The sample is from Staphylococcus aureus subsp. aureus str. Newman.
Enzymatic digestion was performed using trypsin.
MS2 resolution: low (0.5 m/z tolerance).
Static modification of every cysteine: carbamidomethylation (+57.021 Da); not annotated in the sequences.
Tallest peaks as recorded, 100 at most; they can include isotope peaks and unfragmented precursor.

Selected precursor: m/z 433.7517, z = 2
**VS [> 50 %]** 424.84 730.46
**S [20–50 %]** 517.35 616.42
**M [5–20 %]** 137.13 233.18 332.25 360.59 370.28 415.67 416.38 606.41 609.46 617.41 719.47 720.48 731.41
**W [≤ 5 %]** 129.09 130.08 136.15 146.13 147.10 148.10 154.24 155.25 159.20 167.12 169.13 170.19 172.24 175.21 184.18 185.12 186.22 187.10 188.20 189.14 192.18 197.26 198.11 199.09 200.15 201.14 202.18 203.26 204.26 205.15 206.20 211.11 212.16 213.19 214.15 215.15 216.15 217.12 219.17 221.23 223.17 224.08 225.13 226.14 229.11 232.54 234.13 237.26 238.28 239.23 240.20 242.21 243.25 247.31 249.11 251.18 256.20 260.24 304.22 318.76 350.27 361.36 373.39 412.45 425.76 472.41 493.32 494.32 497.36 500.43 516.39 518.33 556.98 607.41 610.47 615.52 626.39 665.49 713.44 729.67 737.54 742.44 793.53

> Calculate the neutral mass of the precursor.
865.489 Da, calculated as (m/z − 1.00728) × 2.

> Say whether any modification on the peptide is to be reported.
Yes, it bears a heavy SILAC label on K1 and a heavy SILAC label on R7.

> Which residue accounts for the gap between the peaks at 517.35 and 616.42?
Measured gap 99.07 versus residue mass 99.07: a match to valine (V).

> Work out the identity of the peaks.
| m/z | ion |
|---|---|
| 185.12 | y1 |
| 370.28 | y3 |
| 517.35 | y4 |
| 616.42 | y5 |
| 730.46 | y6 |
| 251.18 | b2 |
| 350.27 | b3 |
| 713.44 | y6-NH3 |
| 233.18 | b2-H2O |
| 332.25 | b3-H2O |
| 424.84 | prec-H2O++ |
| 518.33 | y4 M+1 |
| 617.41 | y5 M+1 |
| 731.41 | y6 M+1 |

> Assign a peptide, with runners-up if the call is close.
K(+8)NVFNAR(+10)
Estimated probability: 0.99

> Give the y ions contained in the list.
y1, y3, y4, y5 and y6.

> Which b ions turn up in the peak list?
b2 and b3.

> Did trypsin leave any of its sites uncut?
None.